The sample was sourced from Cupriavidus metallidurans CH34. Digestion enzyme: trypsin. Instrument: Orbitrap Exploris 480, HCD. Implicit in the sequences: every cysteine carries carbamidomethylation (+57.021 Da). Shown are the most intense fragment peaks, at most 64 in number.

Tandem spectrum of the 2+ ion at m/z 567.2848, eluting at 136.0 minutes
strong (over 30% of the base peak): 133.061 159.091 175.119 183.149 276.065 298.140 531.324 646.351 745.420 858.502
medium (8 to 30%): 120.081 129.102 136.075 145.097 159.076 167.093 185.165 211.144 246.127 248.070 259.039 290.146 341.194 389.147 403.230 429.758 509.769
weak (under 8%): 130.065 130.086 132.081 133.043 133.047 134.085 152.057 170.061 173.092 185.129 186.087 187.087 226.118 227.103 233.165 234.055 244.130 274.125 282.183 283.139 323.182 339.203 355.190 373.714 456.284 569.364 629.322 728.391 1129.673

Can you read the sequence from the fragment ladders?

For the precursor at m/z 567.2848 in charge state 2+, the neutral mass is 1132.555 Da.

We read the y series from the C-terminus, starting from water plus a proton (19.018):
y1 175.119: +156.101 = R
y2 290.146: +115.027 = D
y3 403.230: +113.084 = L/I
y4 531.324: +128.094 = K
y5 646.351: +115.027 = D
y6 745.420: +99.069 = V
y7 858.502: +113.082 = L/I
Difference between MH+ and the last y ion: 275.06 = a gap consistent with C(+57.02) + D

b series from the N-terminal end, starting value H+ (1.007):
b2 276.065: +275.058 = a gap consistent with C(+57.02) + D
b3 389.147: +113.082 = L/I

These steps get as far as <275.058>LVDKLDR, leaving the gaps open. L is written for L/I.

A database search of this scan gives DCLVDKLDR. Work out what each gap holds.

275.058 Da is DC[Carbamidomethyl], whose residues add up to 275.058.
Whole peptide: calculated 1132.555 Da, measured 1132.555.

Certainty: very high
Matched peaks: 133.043 = imm. C(cam); 175.119 = y1; 244.130 = internal-DK; 248.070 = a2; 276.065 = b2; 290.146 = y2; 389.147 = b3; 403.230 = y3; 429.758 = y7++; 456.284 = internal-LVDK; 509.769 = y8++; 531.324 = y4; 629.322 = y5-NH3; 646.351 = y5; 728.391 = y6-NH3; 745.420 = y6; 858.502 = y7